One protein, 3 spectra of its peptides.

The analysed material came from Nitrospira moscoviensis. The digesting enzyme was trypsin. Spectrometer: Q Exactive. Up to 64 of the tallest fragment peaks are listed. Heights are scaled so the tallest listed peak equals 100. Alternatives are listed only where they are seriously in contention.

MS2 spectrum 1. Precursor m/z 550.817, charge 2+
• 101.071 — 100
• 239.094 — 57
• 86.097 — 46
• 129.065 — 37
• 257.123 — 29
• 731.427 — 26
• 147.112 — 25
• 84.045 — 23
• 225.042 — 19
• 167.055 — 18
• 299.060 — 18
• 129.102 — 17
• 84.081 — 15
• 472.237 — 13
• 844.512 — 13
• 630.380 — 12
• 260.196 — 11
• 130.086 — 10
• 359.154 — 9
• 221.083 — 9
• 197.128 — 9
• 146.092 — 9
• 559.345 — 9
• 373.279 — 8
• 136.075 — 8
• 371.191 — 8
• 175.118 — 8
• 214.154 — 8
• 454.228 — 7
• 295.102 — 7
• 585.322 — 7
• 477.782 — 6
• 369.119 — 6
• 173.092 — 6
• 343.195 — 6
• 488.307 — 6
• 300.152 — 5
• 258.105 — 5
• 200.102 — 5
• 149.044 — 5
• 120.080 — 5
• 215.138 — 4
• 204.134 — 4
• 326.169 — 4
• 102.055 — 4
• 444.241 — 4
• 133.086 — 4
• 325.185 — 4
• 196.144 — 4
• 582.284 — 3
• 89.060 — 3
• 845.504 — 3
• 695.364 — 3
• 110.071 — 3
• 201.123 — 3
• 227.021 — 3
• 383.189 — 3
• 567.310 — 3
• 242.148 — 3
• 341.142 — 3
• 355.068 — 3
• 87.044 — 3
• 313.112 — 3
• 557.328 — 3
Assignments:
Q-NH3 immonium: 84.05
K-NH3 immonium: 84.08
L/I immonium: 86.10
a2: 101.07
b2: 129.07
y1-H2O: 129.10
y1-NH3: 130.09
y1: 147.11
int TA: 173.09
int LT-H2O: 197.13
int AQ: 200.10
int QL-CO: 214.15
int LT: 215.14
int QL: 242.15
b3: 257.12
y2: 260.20
int ADL: 300.15
int QLT-H2O: 325.19
int QLT: 343.20
int TAAD: 359.15
int AADL: 371.19
y3: 373.28
b5-NH3: 454.23
y9-H2O²⁺: 477.78
y4: 488.31
y5: 559.35
y6: 630.38
y7: 731.43
y8: 844.51
Interpretation: GAQLTAADLIK (confidence 99%)

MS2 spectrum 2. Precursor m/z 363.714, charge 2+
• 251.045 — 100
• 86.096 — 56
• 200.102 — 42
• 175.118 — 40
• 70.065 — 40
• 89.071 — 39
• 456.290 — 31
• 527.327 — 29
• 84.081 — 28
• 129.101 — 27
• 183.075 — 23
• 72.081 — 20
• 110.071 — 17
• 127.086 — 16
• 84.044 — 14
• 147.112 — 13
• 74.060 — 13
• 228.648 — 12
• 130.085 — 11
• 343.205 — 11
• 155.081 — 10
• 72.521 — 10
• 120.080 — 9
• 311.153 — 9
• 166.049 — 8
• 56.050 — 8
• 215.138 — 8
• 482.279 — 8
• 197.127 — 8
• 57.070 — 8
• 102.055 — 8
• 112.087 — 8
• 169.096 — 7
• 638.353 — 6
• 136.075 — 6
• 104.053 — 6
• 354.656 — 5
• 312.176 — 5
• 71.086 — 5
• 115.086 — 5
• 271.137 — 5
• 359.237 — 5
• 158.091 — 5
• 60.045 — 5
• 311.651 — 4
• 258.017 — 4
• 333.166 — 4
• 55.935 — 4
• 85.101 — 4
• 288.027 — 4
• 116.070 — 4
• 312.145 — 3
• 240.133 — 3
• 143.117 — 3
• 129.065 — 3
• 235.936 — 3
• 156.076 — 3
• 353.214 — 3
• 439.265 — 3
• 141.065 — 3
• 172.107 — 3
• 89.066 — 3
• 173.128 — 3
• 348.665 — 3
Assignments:
P immonium: 70.07
Q-NH3 immonium: 84.04
L/I immonium: 86.10
R-NH3 immonium: 112.09
y1-NH3: 158.09
a2: 172.11
y1: 175.12
b2-NH3: 183.08
b2: 200.10
y4²⁺: 228.65
int APA: 240.13
b3: 271.14
int APAL: 353.21
y3: 359.24
y4-NH3: 439.27
y4: 456.29
y5: 527.33
y6-NH3: 638.35
Interpretation: AQAPALR (confidence 95%)

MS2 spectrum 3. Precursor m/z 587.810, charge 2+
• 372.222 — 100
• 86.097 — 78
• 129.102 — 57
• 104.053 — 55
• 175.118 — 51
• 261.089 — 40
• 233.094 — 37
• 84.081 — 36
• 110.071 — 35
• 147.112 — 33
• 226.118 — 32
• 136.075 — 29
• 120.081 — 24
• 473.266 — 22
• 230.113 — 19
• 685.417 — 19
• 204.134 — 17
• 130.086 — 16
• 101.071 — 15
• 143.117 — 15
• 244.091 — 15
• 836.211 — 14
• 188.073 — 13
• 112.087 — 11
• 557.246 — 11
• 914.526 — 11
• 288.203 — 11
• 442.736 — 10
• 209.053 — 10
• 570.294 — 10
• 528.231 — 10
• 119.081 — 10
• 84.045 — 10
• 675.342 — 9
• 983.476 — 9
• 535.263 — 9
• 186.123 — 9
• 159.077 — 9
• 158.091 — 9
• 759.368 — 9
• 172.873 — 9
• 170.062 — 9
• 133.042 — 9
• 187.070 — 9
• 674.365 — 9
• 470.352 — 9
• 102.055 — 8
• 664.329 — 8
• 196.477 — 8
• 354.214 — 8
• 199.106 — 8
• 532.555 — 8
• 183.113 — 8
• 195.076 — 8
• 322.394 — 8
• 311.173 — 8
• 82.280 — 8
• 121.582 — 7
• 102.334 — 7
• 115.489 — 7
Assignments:
E-H2O immonium: 84.05
K-NH3 immonium: 84.08
L/I immonium: 86.10
Q immonium: 101.07
E immonium: 102.06
M immonium: 104.05
y1-H2O: 129.10
y1-NH3: 130.09
y1: 147.11
a2: 233.09
b2: 261.09
y3-H2O: 354.21
y3: 372.22
y4: 473.27
y6: 685.42
y8: 914.53
Interpretation: METQVLTPQK (confidence 98%)

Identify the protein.
DUF262 domain-containing protein (NITMOv2_3340, A0A0K2GFJ8).

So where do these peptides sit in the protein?
METQVLTPQK (1-10), AQAPALR (108-114), GAQLTAADLIK (229-239).

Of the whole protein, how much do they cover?
covered=28; length=731 residues; coverage=4%